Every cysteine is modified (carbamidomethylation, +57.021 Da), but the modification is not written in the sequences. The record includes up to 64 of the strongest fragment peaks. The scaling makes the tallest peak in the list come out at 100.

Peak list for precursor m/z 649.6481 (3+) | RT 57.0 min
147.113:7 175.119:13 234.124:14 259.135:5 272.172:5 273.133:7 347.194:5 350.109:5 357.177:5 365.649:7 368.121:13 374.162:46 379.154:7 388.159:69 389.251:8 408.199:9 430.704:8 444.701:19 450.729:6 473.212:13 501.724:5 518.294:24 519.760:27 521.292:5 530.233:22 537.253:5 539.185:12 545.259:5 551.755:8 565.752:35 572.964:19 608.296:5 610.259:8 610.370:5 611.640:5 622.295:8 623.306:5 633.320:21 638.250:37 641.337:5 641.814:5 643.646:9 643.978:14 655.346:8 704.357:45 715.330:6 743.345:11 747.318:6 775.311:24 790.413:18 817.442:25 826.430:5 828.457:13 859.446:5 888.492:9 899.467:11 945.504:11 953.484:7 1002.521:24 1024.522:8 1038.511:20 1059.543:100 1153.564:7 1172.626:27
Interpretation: DDHGNVHLGGGALADELTR (0.99)
Molecular formula: C80H127N27O30 | Explained intensity: 70% | Bond coverage: 15 of 18 | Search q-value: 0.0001 | Protein match: Pyrophosphate--fructose 6-phosphate 1-phosphotransferase (pfp, A0ABX6EL37) | Position in protein: 261-279 | Observed mass: 1945.922 Da
Fragment matches:
m/z 175.119: y1
m/z 350.109: b3-18
m/z 368.121: b3
m/z 379.154: b7-18^2
m/z 388.159: b7^2
m/z 389.251: y3
m/z 408.199: internal-HGNV
m/z 444.701: b8^2
m/z 473.212: b9^2
m/z 501.724: b10^2
m/z 518.294: y4
m/z 530.233: b11^2
m/z 539.185: b5
m/z 565.752: b12^2
m/z 572.964: y17^3
m/z 610.259: a6
m/z 622.295: b13^2
m/z 633.320: y5
m/z 638.250: b6
m/z 643.646: prec-18^3
m/z 643.978: prec-17^3
m/z 655.346: y13^2
m/z 704.357: y6
m/z 715.330: b15^2
m/z 747.318: a7
m/z 775.311: b7
m/z 790.413: y16^2
m/z 817.442: y7
m/z 945.504: y9
m/z 1002.521: y10
m/z 1059.543: y11
m/z 1172.626: y12

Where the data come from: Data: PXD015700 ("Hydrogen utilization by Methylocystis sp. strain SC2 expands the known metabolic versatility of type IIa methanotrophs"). Species of origin: Methylocystis hydrogenophila. Recorded for this sample: strain: SC2; material: cells. Proteins were cut into peptides with trypsin. The data come from Q Exactive.